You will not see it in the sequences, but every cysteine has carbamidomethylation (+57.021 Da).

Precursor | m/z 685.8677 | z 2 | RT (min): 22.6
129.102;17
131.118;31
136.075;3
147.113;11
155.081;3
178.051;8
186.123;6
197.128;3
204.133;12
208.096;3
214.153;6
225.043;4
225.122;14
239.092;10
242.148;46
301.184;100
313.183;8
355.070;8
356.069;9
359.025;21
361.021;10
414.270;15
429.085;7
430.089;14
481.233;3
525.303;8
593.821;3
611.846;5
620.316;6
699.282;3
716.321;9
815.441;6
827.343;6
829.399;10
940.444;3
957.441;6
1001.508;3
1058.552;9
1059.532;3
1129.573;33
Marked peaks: y1 147.113 | y2 204.133 | y3 301.184 | y4 414.270 | y8 815.441 | y10 1001.508 | y11 1058.552 | y12 1129.573 | b2 242.148 | b3 313.183 | b10 957.441 | y1-H2O 129.102 | y2-H2O 186.123 | y13-H2O 2+ 620.316 | b2-NH3 225.122 | b9-NH3 827.343 | b10-NH3 940.444 | a2 214.153 | internal-PG 155.081
Best match: LQAGGESSNIIPGK
Estimated confidence: 99%
Modifications: none | Elemental formula: C58H99N17O21 | Precursor error: +0.5 ppm | Matched intensity: 64% | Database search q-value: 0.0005 | From protein: Amidohydrolase AmhX (amhX, P54983) | Protein positions: 223-236

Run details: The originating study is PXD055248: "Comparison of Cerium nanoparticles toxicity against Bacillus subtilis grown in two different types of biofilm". Derived from Bacillus subtilis. Cell pellets lysed in urea/CTAB buffer, proteins embedded in photopolymerised polyacrylamide plugs, reduced, alkylated, in-gel trypsin digestion; nanoLC C18 (nanoACQUITY) coupled to Q Exactive Plus, positive mode, top-10 data-dependent HCD. Sample conditions: strain: NCIB3610. Cleaved with trypsin.